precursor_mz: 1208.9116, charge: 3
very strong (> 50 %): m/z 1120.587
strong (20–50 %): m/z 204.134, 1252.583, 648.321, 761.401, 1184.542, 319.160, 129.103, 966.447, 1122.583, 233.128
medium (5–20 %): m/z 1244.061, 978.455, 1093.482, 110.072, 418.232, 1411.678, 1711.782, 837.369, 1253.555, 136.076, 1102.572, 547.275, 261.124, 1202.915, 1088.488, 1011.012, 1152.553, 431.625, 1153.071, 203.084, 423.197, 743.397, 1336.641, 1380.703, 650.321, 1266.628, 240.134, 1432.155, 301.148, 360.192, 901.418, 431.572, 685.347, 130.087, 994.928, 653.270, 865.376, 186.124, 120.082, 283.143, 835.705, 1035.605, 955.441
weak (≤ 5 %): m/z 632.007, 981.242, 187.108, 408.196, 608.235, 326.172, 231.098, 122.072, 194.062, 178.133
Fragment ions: imm. H at 110.072 | imm. F at 120.082 | y1-H2O at 129.103 | y1-NH3 at 130.087 | imm. Y at 136.076 | y2-H2O at 186.124 | y2-NH3 at 187.108 | y2 at 204.134 | internal TE at 231.098 | internal PY-CO at 233.128 | internal PY at 261.124 | y3-H2O at 301.148 | y3 at 319.160 | internal PYV at 360.192 | y4 at 418.232 | internal GHLD at 423.197 | y5 at 547.275 | y6 at 648.321 | b5-H2O at 653.270 | y7-H2O at 743.397 | y7 at 761.401 | a7 at 837.369 | b7 at 865.376 | b17(2+) at 966.447 | b8 at 978.455 | y18(2+) at 1011.012 | b9 at 1093.482 | y10-H2O at 1102.572 | y10 at 1120.587 | y21(2+) at 1152.553 | prec-NH3(3+) at 1202.915 | b22-NH3(2+) at 1244.061 | b22(2+) at 1252.583 | y12 at 1336.641 | b25(2+) at 1432.155
Candidate: TVC[Carbamidomethyl]FYGHLDVQPADRGDGWLTDPYVLTEVDGK via the M+1 peak
Probability correct: 0.90
Matched intensity: 71%
Cleavages seen: 14 of 31
Measured neutral mass: 3623.713 Da (M+1 peak)

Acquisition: Species sampled: Homo sapiens. Dissociation method: HCD.